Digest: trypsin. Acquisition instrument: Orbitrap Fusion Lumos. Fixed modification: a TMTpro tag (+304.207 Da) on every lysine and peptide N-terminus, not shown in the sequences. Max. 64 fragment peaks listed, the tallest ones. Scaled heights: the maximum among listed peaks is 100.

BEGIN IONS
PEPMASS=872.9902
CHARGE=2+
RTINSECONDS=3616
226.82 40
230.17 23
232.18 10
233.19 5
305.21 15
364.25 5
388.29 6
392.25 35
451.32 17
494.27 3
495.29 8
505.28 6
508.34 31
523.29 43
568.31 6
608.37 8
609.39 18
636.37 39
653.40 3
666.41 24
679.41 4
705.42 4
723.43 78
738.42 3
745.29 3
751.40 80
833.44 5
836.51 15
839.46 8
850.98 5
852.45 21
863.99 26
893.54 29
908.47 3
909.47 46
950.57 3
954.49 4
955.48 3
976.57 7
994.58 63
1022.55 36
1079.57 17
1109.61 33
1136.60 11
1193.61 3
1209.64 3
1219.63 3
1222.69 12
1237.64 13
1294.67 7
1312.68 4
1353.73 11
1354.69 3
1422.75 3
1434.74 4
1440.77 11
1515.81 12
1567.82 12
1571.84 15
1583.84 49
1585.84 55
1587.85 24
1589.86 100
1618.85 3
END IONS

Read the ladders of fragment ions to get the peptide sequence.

Precursor (2+) at m/z 872.9902: neutral mass 1743.966 Da.

y-ion series, C-terminus onward, starting at 19.018 (water plus a proton):
y1 451.32: +432.30 = K(+304.21)
y2 508.34: +57.02 = G
y3 609.39: +101.05 = T
y4 666.41: +57.02 = G
y5 723.43: +57.02 = G
y6 836.51: +113.08 = L/I
y7 893.54: +57.03 = G
y8 994.58: +101.04 = T
y9 1109.61: +115.03 = D
y10 1222.69: +113.08 = L/I
y11 1353.73: +131.04 = M
Subtract the last y ion from the whole peptide (MH+): 391.24 = S with the terminal +304.21

b series from the N-terminal end, starting value H+ (1.007):
b1 392.25: +391.24 = S with the terminal +304.21
b2 523.29: +131.04 = M
b3 636.37: +113.08 = L/I
b4 751.40: +115.03 = D
b5 852.45: +101.05 = T
b6 909.47: +57.02 = G
b7 1022.55: +113.08 = L/I
b8 1079.57: +57.02 = G
b9 1136.60: +57.03 = G
b10 1237.64: +101.04 = T
b11 1294.67: +57.03 = G
Going from the last b ion to the whole peptide (MH+ minus water): 432.29 = K(+304.21)

Match = SMIDTGIGGTGK, mass (calc.) = 1743.969 Da. The masses do not tell L from I, so that choice is not read from the ladders.

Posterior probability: 99%
Matched peaks: b(4) 751.40, y(5) 723.43, y(8) 994.58, b(6) 909.47, b(2) 523.29, b(3) 636.37, b(7) 1022.55, b(1) 392.25, y(9) 1109.61, y(2) 508.34, y(7) 893.54, precursor-H2O^2+ 863.99, y(4) 666.41, b(5) 852.45, y(3) 609.39, b(8) 1079.57, y(1) 451.32, y(6) 836.51, intact tag 305.21, b(10) 1237.64, y(10) 1222.69, y(11) 1353.73, b(9) 1136.60, a(3) 608.37, a(2) 495.29, y(8)-H2O 976.57, b(11) 1294.67, b(2)-H2O 505.28, a(1) 364.25, y(5)-H2O 705.42, b(10)-H2O 1219.63, a(10) 1209.64